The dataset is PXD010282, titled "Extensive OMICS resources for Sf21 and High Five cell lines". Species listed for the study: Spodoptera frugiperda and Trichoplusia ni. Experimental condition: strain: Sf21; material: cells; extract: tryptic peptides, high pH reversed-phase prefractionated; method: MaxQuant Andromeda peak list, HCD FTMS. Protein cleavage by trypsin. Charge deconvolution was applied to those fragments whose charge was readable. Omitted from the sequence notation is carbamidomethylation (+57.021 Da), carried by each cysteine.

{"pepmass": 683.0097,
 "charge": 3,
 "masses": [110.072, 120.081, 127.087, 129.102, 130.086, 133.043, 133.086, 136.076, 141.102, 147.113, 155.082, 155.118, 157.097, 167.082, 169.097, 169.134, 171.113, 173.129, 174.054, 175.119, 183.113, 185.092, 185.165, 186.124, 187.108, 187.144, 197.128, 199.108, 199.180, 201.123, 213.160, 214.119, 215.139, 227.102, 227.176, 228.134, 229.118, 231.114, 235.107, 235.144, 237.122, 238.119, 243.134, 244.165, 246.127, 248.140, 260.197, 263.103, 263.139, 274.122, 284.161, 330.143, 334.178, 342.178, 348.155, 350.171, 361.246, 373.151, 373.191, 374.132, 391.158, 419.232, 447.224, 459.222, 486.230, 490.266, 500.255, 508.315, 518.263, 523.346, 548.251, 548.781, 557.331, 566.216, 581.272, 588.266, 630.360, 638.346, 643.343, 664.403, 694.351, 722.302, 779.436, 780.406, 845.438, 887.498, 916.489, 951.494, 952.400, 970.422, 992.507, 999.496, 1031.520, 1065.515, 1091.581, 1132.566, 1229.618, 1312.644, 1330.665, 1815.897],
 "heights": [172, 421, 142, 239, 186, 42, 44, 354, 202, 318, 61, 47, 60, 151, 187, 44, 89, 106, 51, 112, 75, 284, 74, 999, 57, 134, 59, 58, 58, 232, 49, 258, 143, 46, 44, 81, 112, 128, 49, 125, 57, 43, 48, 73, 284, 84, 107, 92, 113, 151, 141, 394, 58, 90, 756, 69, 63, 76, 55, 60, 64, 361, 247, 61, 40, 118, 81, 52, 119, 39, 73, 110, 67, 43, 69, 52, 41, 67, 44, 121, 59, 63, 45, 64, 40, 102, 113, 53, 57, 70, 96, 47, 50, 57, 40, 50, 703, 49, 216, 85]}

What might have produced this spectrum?
- NVQFDITPTDHN[+0.9840]GVFTIK [0.99]

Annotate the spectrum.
{"110.072": "imm(H)", "120.081": "imm(F)", "129.102": "y1-H2O", "130.086": "y1-NH3", "147.113": "y1", "186.124": "a2", "214.119": "b2", "260.197": "y2", "342.178": "b3", "361.246": "y3", "508.315": "y4", "664.403": "y6", "779.436": "y7", "916.489": "y8", "1031.520": "y9", "1132.566": "y10", "1229.618": "y11", "1312.644": "y12-H2O", "1330.665": "y12", "1815.897": "y16-H2O"}

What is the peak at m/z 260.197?
For m/z 260.197, the assignment is y2: the last 2 residues (IK), charge 1+.

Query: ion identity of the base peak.
Identity of m/z 186.124: a2 - the first 2 residues (NV), charge 1+, minus CO.

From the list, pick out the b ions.
b2 and b3.

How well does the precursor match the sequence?
Taking 683.0092 as the calculated m/z, the error equals +0.7 ppm.